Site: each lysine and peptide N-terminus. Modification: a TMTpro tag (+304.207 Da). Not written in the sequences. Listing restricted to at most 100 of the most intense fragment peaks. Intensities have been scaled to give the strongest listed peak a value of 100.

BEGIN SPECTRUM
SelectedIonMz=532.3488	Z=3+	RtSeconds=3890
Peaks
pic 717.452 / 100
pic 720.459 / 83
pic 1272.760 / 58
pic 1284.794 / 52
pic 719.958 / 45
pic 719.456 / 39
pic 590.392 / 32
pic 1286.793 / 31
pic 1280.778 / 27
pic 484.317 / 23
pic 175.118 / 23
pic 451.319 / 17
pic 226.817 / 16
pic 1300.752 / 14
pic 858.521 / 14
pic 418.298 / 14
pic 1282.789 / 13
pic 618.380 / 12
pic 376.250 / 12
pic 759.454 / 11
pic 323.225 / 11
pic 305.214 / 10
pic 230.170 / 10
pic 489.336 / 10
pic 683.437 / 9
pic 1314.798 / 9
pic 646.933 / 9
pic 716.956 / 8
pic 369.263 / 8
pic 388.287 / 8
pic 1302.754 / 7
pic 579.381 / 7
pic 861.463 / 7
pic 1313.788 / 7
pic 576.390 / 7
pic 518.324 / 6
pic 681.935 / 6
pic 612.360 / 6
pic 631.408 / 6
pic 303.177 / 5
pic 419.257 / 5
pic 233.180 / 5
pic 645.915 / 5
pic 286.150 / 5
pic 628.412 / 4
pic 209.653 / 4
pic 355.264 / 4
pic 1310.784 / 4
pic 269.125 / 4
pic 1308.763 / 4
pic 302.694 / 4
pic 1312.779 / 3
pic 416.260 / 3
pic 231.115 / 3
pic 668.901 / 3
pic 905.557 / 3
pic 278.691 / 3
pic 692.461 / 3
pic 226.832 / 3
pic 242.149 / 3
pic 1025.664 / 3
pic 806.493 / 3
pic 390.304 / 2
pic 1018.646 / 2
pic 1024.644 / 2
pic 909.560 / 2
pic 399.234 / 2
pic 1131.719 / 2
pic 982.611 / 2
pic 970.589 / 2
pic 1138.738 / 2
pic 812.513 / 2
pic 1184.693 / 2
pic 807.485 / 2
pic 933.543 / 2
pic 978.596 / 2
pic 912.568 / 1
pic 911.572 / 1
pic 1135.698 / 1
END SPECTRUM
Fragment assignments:
590.392 → b5^2+
484.317 → b3^2+
175.118 → y1
858.521 → y7
759.454 → y6
305.214 → whole tag
646.933 → b6^2+
369.263 → b1^2+
303.177 → y2
286.150 → y2-NH3
628.412 → y5
416.260 → y3
399.234 → y3-NH3
Interpretation: KVMVLIQR [high, 99%]
PTMs: only the fixed ones
Calculated mass: 1594.0249 Da
Error: -0.2 ppm
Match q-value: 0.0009

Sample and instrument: Protease used: trypsin. Instrument for these spectra: Orbitrap Fusion Lumos.